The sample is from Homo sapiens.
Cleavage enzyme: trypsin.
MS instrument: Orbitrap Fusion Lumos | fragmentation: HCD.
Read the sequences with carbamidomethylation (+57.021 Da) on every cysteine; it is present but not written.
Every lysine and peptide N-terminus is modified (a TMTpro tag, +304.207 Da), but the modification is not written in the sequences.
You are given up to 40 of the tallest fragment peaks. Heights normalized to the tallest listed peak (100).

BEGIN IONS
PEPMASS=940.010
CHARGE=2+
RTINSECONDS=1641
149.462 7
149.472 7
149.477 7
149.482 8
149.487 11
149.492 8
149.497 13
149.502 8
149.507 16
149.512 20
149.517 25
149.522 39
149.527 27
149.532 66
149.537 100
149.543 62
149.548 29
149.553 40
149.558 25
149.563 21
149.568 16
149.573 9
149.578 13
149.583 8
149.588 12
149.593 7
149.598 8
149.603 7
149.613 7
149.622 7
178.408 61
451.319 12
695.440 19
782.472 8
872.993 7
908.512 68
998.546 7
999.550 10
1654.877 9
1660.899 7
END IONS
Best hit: M(ox)NTTLSESPFK (prob. 0.75)
Peak annotations: y1+ (451.319), y3+ (695.440), y4+ (782.472), y6+ (998.546)